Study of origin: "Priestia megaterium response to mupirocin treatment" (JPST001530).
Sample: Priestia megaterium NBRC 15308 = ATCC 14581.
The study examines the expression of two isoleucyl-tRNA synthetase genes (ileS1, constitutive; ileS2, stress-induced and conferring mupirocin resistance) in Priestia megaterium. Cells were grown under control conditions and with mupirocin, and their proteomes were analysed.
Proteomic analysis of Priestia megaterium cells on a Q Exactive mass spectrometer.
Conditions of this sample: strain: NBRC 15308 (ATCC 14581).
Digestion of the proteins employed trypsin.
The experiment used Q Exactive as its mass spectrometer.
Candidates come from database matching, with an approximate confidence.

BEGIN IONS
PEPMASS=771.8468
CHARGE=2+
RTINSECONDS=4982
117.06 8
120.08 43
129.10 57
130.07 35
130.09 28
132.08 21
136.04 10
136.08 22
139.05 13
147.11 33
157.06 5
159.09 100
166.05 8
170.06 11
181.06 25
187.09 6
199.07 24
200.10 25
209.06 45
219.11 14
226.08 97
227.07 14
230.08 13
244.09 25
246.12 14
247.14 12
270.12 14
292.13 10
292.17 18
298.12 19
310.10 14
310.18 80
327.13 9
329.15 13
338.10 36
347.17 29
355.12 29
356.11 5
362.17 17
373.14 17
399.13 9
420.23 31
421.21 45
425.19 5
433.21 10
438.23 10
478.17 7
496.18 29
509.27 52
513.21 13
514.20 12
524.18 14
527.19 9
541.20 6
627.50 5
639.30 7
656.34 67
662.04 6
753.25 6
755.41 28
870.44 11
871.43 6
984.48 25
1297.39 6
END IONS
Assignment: ENEWNDVFAQYK
Confidence: near certain, 99%
PTMs: none | Chemical formula: C70H95N17O23 | Calculated mass: 1541.6787 Da | Precursor error: +0.2 ppm | Intensity explained: 68% | Backbone bonds with an ion: 10 of 11 | Source protein: Transketolase (tkt, A0A0B6ALW7) | Residues: 309-320 | Residues whose order the peaks leave open: E1-N2
Explained peaks: 120.08: imm F, 129.10: y1-H2O, 130.09: y1-NH3, 136.08: imm Y, 147.11: y1, 159.09: imm W, 200.10: int(AQ), 219.11: int(FA), 226.08: b2-H2O, 227.07: b2-NH3, 230.08: int(ND), 244.09: b2, 247.14: int(VF), 292.13: int(QY), 292.17: y2-H2O, 310.18: y2, 329.15: int(NDV), 347.17: int(FAQ), 355.12: b3-H2O, 356.11: b3-NH3, 362.17: int(DVF), 373.14: b3, 420.23: y3-H2O, 421.21: y3-NH3, 438.23: y3, 509.27: y4, 541.20: b4-H2O, 656.34: y5, 755.41: y6, 870.44: y7, 984.48: y8